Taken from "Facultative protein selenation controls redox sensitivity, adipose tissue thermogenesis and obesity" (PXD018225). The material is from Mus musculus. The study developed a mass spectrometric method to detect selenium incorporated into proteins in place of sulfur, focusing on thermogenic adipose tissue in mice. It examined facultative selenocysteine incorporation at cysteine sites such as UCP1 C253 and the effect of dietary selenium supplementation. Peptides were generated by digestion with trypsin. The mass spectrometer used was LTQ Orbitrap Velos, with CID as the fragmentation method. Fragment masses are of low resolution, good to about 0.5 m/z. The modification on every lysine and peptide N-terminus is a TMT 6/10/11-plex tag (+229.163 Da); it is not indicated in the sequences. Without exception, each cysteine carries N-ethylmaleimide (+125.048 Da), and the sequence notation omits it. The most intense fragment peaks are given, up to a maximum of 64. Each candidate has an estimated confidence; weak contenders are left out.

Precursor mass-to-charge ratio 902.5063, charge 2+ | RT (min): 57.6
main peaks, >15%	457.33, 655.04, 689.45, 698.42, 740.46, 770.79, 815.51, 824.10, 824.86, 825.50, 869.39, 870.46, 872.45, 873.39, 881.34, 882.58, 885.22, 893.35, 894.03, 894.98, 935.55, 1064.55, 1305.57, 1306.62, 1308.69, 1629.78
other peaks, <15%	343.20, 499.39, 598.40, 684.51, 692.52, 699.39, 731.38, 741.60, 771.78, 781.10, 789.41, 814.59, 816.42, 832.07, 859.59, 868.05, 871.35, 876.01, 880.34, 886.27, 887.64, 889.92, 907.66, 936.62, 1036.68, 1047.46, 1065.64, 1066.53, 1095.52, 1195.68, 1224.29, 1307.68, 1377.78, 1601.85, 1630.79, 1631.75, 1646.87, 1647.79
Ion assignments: 740.46: y6, 869.39: y7 +E, 1095.52: y9 +PE, 1305.57: y11 +PL, 731.38: y12^2 +R, 343.20: b1 +I, 499.39: b2 +R, 935.55: b6, 1064.55: b7 +E, 1195.68: b8 +M, 598.40: b8^2, 1308.69: b9 +L, 655.04: b9^2, 698.42: b10^2 +S, 1629.78: b12 +YA, 815.51: b12^2, 692.52: b4-NH3, 789.41: b5-NH3, 1047.46: b7-NH3, 1377.78: b10-H2O, 1036.68: a7, 1601.85: a12, 893.35: precursor-H2O^2, 741.60: y6 M+1, 870.46: y7 M+1, 936.62: b6 M+1, 1065.64: b7 M+1, 1306.62: y11 M+1, 1630.79: b12 M+1
Best match: IRPLPEEMLSYAR (near certain)
Theoretical neutral mass: 1802.9916 Da
Precursor error: +3.6 ppm
Share of listed intensity explained: 51%
Bond coverage: 9 of 12
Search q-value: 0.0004
From protein: Exosome complex component 10 (Exosc10, P56960)
Position in protein: 426-438
Taxon: Mus musculus